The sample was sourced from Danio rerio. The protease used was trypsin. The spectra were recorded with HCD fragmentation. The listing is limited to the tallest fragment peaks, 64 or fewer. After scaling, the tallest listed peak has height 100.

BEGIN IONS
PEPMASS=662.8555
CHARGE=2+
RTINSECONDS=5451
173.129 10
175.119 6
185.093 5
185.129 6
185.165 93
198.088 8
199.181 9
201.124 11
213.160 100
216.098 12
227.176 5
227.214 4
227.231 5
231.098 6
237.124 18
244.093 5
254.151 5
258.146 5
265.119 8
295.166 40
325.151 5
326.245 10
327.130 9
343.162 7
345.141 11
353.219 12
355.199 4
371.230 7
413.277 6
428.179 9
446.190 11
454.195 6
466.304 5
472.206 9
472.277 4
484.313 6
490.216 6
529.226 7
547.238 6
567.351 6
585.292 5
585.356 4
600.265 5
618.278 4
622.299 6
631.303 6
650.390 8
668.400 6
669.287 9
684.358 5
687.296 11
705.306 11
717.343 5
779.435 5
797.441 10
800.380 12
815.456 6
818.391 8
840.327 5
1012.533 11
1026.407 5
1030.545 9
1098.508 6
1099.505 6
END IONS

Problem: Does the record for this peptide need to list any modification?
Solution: None.

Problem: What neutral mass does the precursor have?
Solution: 1323.696 Da, which is the difference m/z − 1.00728 multiplied by 2.

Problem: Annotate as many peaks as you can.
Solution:
  173.129 internal IS-CO
  185.165 a_2
  198.088 internal NT-H2O
  199.181 internal LI-CO
  201.124 internal IS
  213.160 b_2
  216.098 internal NT
  227.176 internal LI
  231.098 internal TE
  237.124 internal TY-CO
  244.093 internal EN
  265.119 internal TY
  295.166 y_2
  326.245 b_3
  327.130 internal TEN-H2O
  345.141 internal TEN
  413.277 b_4
  446.190 internal TTEN
  466.304 b_5-H2O
  484.313 b_5
  567.351 b_6-H2O
  585.356 b_6
  668.400 b_7-H2O
  797.441 b_8-H2O
  815.456 b_8
  1012.533 b_10-H2O
  1030.545 b_10

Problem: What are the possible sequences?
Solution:
1. VLISATTENTYL, probability 0.99

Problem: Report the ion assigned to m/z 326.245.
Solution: The signal at m/z 326.245 corresponds to b_3, namely the first 3 residues (VLI), charge 1+.